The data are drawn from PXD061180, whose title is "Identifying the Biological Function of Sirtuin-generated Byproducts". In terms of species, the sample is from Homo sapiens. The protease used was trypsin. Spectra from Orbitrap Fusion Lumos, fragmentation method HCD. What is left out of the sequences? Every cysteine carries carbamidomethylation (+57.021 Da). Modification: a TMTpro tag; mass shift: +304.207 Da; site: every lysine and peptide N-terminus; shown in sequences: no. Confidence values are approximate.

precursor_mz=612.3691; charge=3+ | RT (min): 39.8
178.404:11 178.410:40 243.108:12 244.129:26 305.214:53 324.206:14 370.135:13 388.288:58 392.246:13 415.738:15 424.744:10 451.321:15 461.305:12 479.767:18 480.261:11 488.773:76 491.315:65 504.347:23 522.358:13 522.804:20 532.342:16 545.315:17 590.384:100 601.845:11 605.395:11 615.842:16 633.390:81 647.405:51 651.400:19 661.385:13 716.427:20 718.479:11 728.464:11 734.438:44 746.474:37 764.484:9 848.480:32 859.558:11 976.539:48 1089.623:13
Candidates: {"VSVRIPPDSEK": "70%", "something else": "30%"}
Neutral mass: 1834.085 Da
Peak identities: y1 at 451.321; y6 at 976.539; y6 2+ at 488.773; y7 at 1089.623; y7 2+ at 545.315; b2 at 491.315; b3 at 590.384; b4 at 746.474; b5 at 859.558; y6-H2O 2+ at 479.767; y6-NH3 2+ at 480.261; b4-H2O at 728.464; whole tag at 305.214